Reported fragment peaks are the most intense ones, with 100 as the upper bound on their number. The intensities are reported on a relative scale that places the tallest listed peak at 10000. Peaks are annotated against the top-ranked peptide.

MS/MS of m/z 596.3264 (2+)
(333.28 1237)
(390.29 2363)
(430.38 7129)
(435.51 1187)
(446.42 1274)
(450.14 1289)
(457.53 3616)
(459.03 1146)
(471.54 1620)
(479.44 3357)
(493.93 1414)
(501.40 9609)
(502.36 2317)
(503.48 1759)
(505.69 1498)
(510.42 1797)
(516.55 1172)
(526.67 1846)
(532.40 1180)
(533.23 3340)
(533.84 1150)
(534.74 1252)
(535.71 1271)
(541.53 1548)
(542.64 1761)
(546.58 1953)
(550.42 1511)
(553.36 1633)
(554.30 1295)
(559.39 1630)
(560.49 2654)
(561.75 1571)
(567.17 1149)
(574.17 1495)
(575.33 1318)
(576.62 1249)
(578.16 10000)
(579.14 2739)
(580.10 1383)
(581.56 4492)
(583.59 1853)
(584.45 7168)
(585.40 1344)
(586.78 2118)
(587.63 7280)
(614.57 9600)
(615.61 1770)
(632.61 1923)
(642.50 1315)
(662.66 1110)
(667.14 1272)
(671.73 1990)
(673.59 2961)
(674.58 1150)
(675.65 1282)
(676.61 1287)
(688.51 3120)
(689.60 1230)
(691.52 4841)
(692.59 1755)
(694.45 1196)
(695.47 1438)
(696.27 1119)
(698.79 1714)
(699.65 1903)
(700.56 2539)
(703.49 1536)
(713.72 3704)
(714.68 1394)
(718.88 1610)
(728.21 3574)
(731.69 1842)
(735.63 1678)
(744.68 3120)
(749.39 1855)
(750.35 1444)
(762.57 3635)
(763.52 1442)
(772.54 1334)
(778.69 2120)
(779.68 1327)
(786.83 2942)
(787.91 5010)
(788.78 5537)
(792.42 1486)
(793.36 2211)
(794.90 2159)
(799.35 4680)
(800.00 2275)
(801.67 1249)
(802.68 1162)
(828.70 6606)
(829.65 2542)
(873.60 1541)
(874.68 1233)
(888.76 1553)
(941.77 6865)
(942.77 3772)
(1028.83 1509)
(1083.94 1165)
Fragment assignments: y2+ (333.28), y3+ (430.38), y4+ (501.40), y5+ (614.57), y6+ (713.72), y7+ (828.70), y8+ (941.77), y9+ (1028.83), b4+ (479.44), b6+ (691.52), b7+ (762.57), p-H2O++ (587.63), y4+ isotope (502.36), y5+ isotope (615.61), b6+ isotope (692.59), y6+ isotope (714.68), b7+ isotope (763.52), y7+ isotope (829.65), y8+ isotope (942.77)
Matches:
  YSLDVLAPWK: secure
Modifications: none | Formula: C58H86N12O15 | Precursor mass error: +3.9 ppm | Explained intensity: 33% | Observed mass: 1190.638 Da | Residues whose order the peaks leave open: W9-K10

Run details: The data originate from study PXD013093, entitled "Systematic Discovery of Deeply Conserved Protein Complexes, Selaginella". The sample was prepared from Selaginella moellendorffii. Recorded for this sample: run type: fraction series; material: green tissue; extract: native protein extract, size exclusion chromatography; fraction: SEC fraction 26. Peptides were generated by digestion with trypsin. Note that the instrument was Orbitrap Fusion Lumos. MS2 resolution: low (0.5 m/z tolerance).